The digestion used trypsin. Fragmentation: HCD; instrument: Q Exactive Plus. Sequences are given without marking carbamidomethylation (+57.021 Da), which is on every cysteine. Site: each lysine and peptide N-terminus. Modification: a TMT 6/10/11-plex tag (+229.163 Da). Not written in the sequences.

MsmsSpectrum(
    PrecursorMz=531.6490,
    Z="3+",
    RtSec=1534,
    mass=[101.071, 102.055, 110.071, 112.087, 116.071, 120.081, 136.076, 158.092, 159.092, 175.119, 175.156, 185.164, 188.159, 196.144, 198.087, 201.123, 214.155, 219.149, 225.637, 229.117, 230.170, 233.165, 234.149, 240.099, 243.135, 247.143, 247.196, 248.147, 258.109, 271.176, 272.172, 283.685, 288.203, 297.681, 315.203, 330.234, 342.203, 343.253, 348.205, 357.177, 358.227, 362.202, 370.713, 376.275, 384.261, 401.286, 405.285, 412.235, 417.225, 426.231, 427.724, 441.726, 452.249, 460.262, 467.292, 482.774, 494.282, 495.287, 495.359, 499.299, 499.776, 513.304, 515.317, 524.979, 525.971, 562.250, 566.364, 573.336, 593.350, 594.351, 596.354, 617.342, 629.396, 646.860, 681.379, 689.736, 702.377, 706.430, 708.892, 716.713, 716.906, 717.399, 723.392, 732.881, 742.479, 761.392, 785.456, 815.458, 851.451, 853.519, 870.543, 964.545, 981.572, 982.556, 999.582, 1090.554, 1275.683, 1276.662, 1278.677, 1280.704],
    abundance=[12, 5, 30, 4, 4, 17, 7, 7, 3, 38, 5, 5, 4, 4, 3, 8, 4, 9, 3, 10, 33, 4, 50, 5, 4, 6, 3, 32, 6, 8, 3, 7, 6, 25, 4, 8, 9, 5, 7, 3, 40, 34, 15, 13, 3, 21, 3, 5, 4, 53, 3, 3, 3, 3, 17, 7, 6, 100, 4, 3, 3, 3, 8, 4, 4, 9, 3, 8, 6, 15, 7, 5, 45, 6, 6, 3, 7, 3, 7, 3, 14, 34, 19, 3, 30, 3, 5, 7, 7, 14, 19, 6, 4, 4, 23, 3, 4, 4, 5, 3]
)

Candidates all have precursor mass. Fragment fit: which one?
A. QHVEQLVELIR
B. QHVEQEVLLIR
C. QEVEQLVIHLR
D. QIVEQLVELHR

Choose A, QHVEQLVELIR. b and y ions with a match: 19 for A, 15 for B, 3 for C and 2 for D.

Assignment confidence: 99%
Assigned peaks:
175.119  y1
288.203  y2
401.286  y3
629.396  y5
315.203  y5^2
742.479  y6
870.543  y7
999.582  y8
358.227  b1
495.287  b2
248.147  b2^2
594.351  b3
297.681  b3^2
723.392  b4
362.202  b4^2
851.451  b5
426.231  b5^2
964.545  b6
482.774  b6^2
158.092  y1-NH3
271.176  y2-NH3
384.261  y3-NH3
513.304  y4-NH3
853.519  y7-NH3
981.572  y8-H2O
982.556  y8-NH3
417.225  b5-H2O^2
330.234  a1
467.292  a2
566.364  a3
525.971  parent-NH3^3
201.123  internal-VE-CO
229.117  internal-VE
240.099  internal-EQ-H2O
243.135  internal-EL
258.109  internal-EQ
342.203  internal-LVE
357.177  internal-VEQ
101.071  immonium Q
102.055  immonium E
110.071  immonium H
112.087  immonium R-NH3
230.170  intact tag